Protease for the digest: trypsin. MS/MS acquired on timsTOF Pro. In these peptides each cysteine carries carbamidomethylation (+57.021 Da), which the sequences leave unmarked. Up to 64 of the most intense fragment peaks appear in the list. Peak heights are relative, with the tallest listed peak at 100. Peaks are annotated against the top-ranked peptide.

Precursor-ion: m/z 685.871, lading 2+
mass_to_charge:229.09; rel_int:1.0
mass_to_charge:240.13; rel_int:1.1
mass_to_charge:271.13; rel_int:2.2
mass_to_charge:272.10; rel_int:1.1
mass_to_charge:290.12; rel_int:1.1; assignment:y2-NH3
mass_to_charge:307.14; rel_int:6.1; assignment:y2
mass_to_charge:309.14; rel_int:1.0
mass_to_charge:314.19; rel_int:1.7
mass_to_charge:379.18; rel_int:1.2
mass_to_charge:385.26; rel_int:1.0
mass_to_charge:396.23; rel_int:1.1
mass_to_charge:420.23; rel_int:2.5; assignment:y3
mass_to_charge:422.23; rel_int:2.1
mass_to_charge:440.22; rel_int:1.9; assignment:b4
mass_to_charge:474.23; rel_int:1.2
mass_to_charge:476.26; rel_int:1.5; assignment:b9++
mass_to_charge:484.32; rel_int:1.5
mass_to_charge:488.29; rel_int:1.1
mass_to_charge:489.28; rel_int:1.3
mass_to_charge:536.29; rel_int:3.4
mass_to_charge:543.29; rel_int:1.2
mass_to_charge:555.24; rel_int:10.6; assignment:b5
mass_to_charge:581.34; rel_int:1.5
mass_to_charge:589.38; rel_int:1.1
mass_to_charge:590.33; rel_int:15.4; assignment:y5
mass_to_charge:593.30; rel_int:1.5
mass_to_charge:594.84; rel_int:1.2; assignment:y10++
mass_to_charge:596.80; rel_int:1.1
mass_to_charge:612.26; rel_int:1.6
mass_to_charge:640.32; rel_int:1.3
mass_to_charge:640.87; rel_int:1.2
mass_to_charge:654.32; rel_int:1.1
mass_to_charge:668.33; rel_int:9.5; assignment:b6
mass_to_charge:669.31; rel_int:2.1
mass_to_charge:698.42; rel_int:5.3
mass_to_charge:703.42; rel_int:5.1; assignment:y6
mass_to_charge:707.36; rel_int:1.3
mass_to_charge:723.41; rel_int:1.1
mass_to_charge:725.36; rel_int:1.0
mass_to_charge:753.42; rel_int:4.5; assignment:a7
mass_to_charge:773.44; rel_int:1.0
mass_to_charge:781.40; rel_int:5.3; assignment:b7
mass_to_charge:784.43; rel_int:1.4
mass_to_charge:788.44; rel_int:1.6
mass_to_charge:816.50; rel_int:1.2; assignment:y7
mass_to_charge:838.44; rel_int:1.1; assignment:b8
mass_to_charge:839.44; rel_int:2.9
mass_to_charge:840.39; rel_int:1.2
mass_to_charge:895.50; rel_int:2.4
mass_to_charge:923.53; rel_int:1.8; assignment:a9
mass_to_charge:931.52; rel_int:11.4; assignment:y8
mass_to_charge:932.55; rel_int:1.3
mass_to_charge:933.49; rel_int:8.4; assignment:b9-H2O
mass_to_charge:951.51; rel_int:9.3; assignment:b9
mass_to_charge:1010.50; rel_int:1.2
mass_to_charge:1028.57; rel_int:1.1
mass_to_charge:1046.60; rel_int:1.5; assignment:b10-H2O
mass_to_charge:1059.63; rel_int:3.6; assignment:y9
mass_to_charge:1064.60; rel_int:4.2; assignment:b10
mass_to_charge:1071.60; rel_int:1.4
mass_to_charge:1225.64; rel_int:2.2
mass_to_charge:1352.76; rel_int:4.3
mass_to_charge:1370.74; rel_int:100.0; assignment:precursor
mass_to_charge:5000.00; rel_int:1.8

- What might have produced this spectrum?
  [Gln->pyro-Glu]-QAEKDLIGLICK
Est. probability: 99%
Also possible: none found